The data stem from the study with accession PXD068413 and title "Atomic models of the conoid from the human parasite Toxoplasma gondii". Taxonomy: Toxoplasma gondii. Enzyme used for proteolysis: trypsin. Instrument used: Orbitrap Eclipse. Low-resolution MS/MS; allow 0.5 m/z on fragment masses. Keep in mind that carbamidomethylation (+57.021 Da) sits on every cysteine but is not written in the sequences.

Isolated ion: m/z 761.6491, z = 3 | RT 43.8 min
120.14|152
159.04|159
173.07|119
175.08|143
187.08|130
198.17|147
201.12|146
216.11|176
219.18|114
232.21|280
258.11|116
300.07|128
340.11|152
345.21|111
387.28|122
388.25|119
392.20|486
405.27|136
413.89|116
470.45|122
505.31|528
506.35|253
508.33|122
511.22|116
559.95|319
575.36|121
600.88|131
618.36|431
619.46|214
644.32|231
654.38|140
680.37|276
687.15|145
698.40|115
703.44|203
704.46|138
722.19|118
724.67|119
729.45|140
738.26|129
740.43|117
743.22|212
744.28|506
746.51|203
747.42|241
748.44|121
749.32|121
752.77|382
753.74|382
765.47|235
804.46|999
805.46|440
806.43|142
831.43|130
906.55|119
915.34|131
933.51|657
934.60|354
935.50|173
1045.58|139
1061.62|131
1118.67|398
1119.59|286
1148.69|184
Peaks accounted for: 175.08 y1 | 232.21 y2 | 392.20 y3 | 505.31 y4 | 618.36 y5 | 747.42 y6 | 804.46 y7 | 933.51 y8 | 1061.62 y9 | 1148.69 y10 | 216.11 b3 | 345.21 b4 | 703.44 b7 | 740.43 b14++ | 729.45 y6-H2O | 198.17 b3-H2O | 619.46 y5 13C | 748.44 y6 13C | 805.46 y7 13C | 934.60 y8 13C
Match: GSAEDNEDSTESQEGEILCGR
Match probability: 0.99
Other candidates: -
Modified residues: only the fixed ones | Elemental formula: C87H139N27O43S | Matched intensity: 44%